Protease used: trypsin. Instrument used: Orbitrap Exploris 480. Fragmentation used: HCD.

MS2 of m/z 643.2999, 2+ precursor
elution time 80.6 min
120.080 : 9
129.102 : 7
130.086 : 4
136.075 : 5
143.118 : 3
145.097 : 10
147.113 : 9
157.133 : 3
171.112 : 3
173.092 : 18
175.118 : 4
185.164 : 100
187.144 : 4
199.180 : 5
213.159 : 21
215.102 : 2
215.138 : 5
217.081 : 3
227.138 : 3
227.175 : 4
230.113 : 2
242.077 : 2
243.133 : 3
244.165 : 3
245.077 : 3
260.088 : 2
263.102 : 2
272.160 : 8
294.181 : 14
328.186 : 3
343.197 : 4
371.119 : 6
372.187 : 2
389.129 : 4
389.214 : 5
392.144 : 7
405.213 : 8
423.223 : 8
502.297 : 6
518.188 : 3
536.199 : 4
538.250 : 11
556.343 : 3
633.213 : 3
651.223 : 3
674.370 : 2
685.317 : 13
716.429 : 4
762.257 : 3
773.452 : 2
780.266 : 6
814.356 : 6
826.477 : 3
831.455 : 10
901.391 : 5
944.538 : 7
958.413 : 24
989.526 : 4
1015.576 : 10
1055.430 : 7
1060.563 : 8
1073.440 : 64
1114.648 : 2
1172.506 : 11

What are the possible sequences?
1) LVDGSEFDEFK: confident

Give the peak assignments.
120.080 F immonium; 129.102 y1-H2O; 130.086 y1-NH3; 147.113 y1; 185.164 a2; 213.159 b2; 215.102 internal VD; 217.081 internal SE; 242.077 internal DGS-H2O; 245.077 internal DE; 260.088 internal DGS; 263.102 internal FD; 294.181 y2; 328.186 b3; 389.129 internal DGSE; 392.144 internal EFD; 405.213 y3-H2O; 423.223 y3; 538.250 y4; 685.317 y5; 814.356 y6; 901.391 y7; 958.413 y8; 1055.430 y9-H2O; 1073.440 y9; 1172.506 y10